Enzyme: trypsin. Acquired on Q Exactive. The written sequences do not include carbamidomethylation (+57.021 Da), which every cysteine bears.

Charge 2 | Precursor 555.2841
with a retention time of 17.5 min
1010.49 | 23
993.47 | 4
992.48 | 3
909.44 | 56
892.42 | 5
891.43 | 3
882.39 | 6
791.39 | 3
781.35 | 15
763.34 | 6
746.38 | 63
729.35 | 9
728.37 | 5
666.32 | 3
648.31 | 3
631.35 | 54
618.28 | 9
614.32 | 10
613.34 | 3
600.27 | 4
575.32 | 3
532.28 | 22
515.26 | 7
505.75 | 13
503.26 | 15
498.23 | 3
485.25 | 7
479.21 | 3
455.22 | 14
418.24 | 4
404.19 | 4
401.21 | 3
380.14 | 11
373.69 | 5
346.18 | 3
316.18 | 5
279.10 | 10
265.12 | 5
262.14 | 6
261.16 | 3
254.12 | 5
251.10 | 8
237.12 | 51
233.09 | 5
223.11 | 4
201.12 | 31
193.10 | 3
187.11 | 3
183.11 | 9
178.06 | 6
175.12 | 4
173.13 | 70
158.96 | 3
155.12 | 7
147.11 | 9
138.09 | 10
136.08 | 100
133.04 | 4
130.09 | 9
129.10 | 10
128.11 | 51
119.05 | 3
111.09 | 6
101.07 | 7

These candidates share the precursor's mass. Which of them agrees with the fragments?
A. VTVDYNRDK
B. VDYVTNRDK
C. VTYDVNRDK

Candidate C.

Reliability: confident
Peak assignments:
mz,ion
129.10,y1-H2O
130.09,y1-NH3
136.08,imm Y
147.11,y1
173.13,a2
183.11,b2-H2O
201.12,b2
237.12,internal TY-CO
251.10,internal YD-CO
262.14,y2
265.12,internal TY
279.10,internal YD
316.18,y5++
346.18,b3-H2O
373.69,y6++
380.14,internal TYD
401.21,y3-NH3
418.24,y3
455.22,y7++
479.21,b4
485.25,internal DVNR
505.75,y8++
515.26,y4-NH3
532.28,y4
613.34,y5-H2O
614.32,y5-NH3
631.35,y5
728.37,y6-H2O
729.35,y6-NH3
746.38,y6
891.43,y7-H2O
892.42,y7-NH3
909.44,y7
992.48,y8-H2O
993.47,y8-NH3
1010.49,y8